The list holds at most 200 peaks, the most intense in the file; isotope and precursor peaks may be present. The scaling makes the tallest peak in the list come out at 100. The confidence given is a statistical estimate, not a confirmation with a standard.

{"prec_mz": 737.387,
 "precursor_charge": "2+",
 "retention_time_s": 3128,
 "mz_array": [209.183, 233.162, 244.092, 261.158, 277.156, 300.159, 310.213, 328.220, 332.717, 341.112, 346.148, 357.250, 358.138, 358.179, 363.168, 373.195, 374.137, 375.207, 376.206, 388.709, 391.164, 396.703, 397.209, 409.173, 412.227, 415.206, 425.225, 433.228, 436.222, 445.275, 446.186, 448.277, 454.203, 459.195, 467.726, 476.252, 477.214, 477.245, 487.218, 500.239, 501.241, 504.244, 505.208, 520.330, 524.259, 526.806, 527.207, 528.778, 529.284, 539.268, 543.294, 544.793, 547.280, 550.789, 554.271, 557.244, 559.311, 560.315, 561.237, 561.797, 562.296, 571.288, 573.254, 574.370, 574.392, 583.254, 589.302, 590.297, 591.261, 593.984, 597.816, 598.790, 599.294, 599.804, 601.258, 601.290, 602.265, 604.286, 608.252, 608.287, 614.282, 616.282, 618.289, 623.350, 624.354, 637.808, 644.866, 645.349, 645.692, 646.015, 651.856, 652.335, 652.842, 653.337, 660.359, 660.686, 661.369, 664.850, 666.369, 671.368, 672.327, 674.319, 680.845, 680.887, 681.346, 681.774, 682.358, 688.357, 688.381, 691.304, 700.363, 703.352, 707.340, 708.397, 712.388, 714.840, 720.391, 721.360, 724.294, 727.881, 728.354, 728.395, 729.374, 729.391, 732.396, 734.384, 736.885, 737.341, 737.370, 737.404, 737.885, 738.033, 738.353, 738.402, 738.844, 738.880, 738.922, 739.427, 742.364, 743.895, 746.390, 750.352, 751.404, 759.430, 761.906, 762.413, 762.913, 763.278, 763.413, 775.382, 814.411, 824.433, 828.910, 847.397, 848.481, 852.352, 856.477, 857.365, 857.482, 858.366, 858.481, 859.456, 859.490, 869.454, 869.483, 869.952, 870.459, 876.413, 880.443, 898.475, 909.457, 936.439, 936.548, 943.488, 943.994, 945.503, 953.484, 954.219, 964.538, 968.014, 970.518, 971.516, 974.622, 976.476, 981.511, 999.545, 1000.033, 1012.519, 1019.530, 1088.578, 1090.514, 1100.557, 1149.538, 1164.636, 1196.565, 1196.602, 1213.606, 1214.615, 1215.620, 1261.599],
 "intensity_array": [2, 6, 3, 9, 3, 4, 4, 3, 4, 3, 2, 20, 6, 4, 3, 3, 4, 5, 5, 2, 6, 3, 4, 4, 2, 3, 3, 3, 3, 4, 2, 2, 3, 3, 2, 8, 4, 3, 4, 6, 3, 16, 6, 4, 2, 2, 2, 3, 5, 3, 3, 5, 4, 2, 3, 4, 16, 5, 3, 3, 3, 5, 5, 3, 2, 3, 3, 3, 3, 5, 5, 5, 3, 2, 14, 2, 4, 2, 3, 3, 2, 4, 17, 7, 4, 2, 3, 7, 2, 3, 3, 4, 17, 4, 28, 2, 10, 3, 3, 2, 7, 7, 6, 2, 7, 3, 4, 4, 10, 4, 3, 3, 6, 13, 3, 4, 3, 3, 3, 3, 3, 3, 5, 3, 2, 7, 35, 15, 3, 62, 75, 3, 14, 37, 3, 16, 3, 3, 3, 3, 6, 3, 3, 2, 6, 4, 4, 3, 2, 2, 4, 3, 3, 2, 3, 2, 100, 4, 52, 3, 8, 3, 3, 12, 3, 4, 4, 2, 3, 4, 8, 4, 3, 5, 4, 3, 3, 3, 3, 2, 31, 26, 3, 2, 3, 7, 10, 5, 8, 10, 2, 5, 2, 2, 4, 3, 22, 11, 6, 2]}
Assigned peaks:
| m/z | ion |
|---|---|
| 233.162 | a2 |
| 244.092 | int(NE) |
| 261.158 | b2 |
| 357.250 | y3 |
| 358.138 | int(NEN) |
| 358.179 | b3-NH3 |
| 375.207 | b3 |
| 391.164 | int(FNE) |
| 476.252 | a4 |
| 477.245 | y9-NH3^2 |
| 487.218 | b4-NH3 |
| 500.239 | int(PVTSD) |
| 501.241 | int(PVTSD) M+1 |
| 504.244 | b4 |
| 505.208 | int(FNEN) |
| 559.311 | y5 |
| 560.315 | y5 M+1 |
| 590.297 | a5 |
| 598.790 | y11-NH3^2 |
| 599.294 | y11-NH3^2 M+1 |
| 601.258 | b5-NH3 |
| 602.265 | b5-NH3 M+1 |
| 618.289 | b5 |
| 660.359 | y6 |
| 672.327 | y12-NH3^2 |
| 680.845 | y12^2 |
| 681.346 | y12^2 M+1 |
| 759.430 | y7 |
| 814.411 | b7 |
| 856.477 | y8 |
| 857.482 | y8 M+1 |
| 858.481 | y8 M+2 |
| 859.490 | y8 M+3 |
| 953.484 | y9-NH3 |
| 970.518 | y9 |
| 971.516 | y9 M+1 |
| 1196.565 | b11-H2O |
| 1213.606 | y11 |
| 1214.615 | y11 M+1 |
| 1215.620 | y11 M+2 |
Top candidate: IFNENPVTSDPLK
Estimated confidence: 0.80
Other contenders: IFNENPVTSDPIK (0.20)
I/L variants: identical fragment masses.

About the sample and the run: Species sampled: Adineta vaga. Conditions of this sample: material: whole animal soluble protein extract. Digested with trypsin. For these measurements the instrument was timsTOF Pro.